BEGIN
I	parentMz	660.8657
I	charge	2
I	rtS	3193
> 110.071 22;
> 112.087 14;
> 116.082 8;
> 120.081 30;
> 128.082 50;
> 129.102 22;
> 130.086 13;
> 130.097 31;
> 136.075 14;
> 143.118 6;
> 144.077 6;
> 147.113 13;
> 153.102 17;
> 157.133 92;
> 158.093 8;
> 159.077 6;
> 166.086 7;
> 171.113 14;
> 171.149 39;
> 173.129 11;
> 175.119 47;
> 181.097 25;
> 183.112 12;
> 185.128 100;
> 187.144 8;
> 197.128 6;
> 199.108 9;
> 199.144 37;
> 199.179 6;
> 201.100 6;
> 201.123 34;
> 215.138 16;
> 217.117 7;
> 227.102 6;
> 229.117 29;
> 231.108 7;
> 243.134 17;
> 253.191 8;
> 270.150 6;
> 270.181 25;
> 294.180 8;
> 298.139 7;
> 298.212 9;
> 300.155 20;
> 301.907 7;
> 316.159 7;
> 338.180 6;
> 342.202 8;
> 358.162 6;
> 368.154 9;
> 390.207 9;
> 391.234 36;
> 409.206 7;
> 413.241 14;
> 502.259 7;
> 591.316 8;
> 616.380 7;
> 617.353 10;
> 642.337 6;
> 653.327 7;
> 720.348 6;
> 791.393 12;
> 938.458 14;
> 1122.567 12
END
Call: VVALFAEAEPFK
Match confidence: confident, 99%
Mods: none; Formula: C64H97N13O17; Calculated monoisotopic mass: 1319.7125 Da; Mass error: +3.3 ppm; Cleavages seen: 9 of 11
Annotated peaks: 171.149 a2; 199.144 b2; 391.234 y3; 120.081 imm F; 270.181 b3; 129.102 y1-18; 938.458 y8; 147.113 y1; 130.086 y1-17; 1122.567 y10; 791.393 y7; 591.316 y5; 294.180 y2; 502.259 y4-18; 298.139 int AEP; 720.348 y6

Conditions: Protease: trypsin. Peptides were fragmented with HCD and the spectra were recorded on Q Exactive.